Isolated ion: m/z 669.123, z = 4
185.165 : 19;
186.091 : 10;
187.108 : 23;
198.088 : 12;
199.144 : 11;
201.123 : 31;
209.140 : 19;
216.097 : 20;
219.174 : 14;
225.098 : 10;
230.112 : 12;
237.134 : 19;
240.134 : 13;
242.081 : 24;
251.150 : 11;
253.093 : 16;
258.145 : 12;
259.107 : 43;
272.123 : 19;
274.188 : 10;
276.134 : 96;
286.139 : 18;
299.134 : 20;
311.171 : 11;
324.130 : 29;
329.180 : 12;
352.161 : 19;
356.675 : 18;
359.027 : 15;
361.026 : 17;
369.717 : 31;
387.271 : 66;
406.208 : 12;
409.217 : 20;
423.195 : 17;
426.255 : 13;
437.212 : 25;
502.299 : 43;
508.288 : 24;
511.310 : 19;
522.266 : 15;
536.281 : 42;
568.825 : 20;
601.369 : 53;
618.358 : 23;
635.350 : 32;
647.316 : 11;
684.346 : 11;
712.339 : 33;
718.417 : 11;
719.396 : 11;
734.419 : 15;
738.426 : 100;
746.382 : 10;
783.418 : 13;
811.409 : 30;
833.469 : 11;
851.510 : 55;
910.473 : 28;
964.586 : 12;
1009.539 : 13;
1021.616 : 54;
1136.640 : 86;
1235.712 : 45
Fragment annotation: int. GAS-H2O (198.088), int. VV (199.144), int. VT (201.123), int. HV-CO (209.140), int. GAS (216.097), int. DH-CO (225.098), int. TGA (230.112), int. HV (237.134), int. VTG-H2O (240.134), int. LH (251.150), int. DH (253.093), int. VTG (258.145), b2-NH3 (259.107), int. VN(+0.98)G (272.123), y2 (274.188), b2 (276.134), int. N(+0.98)GL (286.139), int. ADH (324.130), int. VTGA (329.180), int. DHV (352.161), b6++ (356.675), y6++ (369.717), y3 (387.271), b7++ (406.208), int. ADHV (423.195), y7++ (426.255), int. LADH (437.212), y4 (502.299), y9++ (511.310), y10++ (568.825), y5 (601.369), y11++ (618.358), a6 (684.346), b6 (712.339), y13++ (718.417), y6 (738.426), a7 (783.418), b7 (811.409), y7 (851.510), b8 (910.473), y8 (964.586), b9 (1009.539), y9 (1021.616), y10 (1136.640), y11 (1235.712)
Possible peptides:
  FQLADHVVVTGASLVN(+0.98)GLLHVDLVR	99%
Cleavages seen: 16 of 24
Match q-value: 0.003
Stretches of unproven order: F1-Q2, L3-H6, T10-A12, S13-L14, V24-R25

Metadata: Experimental condition: organism: bioreactor microbial community (Methylocystis, Pseudoxanthomonas, Meiothermus); treatment: methane with selenate as electron acceptor. The protease used was trypsin. Spectra from Q Exactive Plus, fragmentation method HCD.